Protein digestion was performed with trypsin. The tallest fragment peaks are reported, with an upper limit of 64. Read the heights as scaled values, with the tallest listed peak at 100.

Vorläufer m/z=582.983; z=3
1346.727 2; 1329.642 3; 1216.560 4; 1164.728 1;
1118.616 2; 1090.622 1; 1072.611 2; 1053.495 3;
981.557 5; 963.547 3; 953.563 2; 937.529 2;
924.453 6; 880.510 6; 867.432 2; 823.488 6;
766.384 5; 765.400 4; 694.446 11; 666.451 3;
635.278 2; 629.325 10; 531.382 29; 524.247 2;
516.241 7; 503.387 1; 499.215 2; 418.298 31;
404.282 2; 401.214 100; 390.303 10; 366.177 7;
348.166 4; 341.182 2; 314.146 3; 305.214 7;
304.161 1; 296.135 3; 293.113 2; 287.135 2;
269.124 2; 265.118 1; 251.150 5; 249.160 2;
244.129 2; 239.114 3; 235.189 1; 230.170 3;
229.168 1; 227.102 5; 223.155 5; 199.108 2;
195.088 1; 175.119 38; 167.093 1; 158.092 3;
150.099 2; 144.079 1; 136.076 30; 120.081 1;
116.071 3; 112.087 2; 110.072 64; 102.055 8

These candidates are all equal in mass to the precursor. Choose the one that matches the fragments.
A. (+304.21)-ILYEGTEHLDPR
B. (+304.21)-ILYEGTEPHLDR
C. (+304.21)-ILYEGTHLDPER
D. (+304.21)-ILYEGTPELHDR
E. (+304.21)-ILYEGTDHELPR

It's C: (+304.21)-ILYEGTHLDPER.

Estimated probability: 99%
Peak identities: 102.055 is Imm-E, 110.072 is Imm-H, 112.087 is Imm-R-NH3, 136.076 is Imm-Y, 158.092 is y1-NH3, 175.119 is y1, 199.108 is PE-CO internal, 223.155 is HL-CO internal, 227.102 is PE internal, 239.114 is TH internal, 251.150 is HL internal, 265.118 is YE-CO internal, 287.135 is y2-NH3, 293.113 is YE internal, 296.135 is GTH internal, 304.161 is y2, 305.214 is whole tag, 366.177 is HLD internal, 390.303 is a1, 401.214 is y3, 418.298 is b1, 499.215 is y4-NH3, 503.387 is a2, 516.241 is y4, 531.382 is b2, 629.325 is y5, 666.451 is a3, 694.446 is b3, 766.384 is y6, 823.488 is b4, 867.432 is y7, 880.510 is b5, 924.453 is y8, 953.563 is a6, 963.547 is b6-H2O, 981.557 is b6, 1053.495 is y9, 1090.622 is a7, 1118.616 is b7, 1216.560 is y10, 1329.642 is y11, 1346.727 is b9